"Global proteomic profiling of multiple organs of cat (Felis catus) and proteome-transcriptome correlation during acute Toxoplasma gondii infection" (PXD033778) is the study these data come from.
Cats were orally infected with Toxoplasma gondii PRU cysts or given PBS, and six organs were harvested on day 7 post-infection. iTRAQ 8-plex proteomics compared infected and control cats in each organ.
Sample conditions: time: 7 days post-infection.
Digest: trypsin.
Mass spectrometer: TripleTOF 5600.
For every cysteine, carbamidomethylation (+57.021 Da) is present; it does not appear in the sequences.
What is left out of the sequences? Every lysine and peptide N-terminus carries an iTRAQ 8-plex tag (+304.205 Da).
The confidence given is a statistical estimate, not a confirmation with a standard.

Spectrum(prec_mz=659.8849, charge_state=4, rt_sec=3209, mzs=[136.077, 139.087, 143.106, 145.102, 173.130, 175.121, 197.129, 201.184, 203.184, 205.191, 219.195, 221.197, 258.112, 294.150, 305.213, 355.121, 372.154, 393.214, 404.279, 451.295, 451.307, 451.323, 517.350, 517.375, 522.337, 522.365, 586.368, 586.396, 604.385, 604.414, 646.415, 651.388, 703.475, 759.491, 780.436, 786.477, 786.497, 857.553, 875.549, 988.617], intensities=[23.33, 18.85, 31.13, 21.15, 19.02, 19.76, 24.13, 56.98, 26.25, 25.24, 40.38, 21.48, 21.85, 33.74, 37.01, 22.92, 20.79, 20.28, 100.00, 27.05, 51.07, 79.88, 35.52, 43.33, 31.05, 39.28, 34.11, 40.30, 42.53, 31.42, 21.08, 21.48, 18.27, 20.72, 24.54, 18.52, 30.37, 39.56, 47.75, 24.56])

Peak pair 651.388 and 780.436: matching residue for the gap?
That is a gap of 129.048, so it matches glutamate (E) (residue mass 129.043).

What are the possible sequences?
VLSVTAIQENLISALEEAK 99%

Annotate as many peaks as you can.
404.279	b1
451.323	y1
875.549	b6
517.375	b2
604.385	b3
586.396	b3-H2O
857.553	b6-H2O
522.365	y2
305.213	whole tag
786.497	b5-H2O
988.617	b7
780.436	y4
651.388	y3
703.475	b4

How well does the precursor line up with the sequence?
The error is -5.8 ppm, given a calculated m/z of 659.8887.